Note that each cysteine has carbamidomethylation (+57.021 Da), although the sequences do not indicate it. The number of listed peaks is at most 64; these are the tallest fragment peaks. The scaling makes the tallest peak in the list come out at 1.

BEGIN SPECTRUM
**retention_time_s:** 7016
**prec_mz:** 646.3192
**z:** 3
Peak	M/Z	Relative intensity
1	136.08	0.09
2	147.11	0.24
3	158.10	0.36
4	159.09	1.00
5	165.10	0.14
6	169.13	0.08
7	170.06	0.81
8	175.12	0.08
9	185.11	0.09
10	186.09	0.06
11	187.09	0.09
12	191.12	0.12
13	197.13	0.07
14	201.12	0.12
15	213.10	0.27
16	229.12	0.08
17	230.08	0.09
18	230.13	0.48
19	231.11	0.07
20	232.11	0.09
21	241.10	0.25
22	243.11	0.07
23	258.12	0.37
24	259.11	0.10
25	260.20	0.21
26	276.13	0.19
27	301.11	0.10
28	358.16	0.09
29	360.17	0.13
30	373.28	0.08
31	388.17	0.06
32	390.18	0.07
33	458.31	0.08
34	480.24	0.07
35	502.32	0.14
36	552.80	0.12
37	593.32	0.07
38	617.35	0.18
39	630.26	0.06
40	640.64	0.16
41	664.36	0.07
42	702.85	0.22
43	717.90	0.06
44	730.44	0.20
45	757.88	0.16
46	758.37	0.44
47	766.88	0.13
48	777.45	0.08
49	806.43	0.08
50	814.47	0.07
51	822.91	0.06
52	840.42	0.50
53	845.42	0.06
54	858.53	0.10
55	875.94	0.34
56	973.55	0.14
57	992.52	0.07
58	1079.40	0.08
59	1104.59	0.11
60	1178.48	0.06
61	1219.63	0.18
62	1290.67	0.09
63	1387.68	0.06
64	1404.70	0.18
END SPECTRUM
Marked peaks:
- y1+, 147.11
- y2+, 260.20
- y3+, 373.28
- y4+, 502.32
- y5+, 617.35
- y6+, 730.44
- y7+, 858.53
- y8+, 973.55
- y9+, 1104.59
- y9++, 552.80
- y10+, 1219.63
- y11+, 1290.67
- y12+, 1404.70
- y12++, 702.85
- y13++, 766.88
- y14++, 840.42
- y15++, 875.94
- b2+, 258.12
- y12-NH3+, 1387.68
- y13-H2O++, 757.88
- y13-NH3++, 758.37
- b5-NH3+, 630.26
- a2+, 230.13
- parent-NH3+++, 640.64
- internal NA, 186.09
- internal ID-CO, 201.12
- internal ID, 229.12
- internal QN, 243.11
- internal FQ, 276.13
- internal NAD, 301.11
- internal IDE, 358.16
- internal FQN, 390.18
- imm. W, 159.09
Suggested sequence: WAFQNADMDKIDELLK
How sure: secure, 99%
Alternatives: -
Modifications: none; Formula: C87H133N21O27S; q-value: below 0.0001; Protein match: Myotrophin (NEMVEDRAFT_v1g241764, A7RZH7); Protein positions: 7-22; Protein's organism: Nematostella vectensis; Neutral mass: 1935.936 Da; Residues the ladder does not order: none

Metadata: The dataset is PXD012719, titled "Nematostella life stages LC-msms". Sample species: Nematostella vectensis. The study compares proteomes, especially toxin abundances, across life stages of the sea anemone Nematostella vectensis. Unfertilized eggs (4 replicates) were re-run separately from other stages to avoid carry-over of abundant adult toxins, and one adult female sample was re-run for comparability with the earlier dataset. Digestion of the proteins employed trypsin. Spectra from Q Exactive, fragmentation method HCD.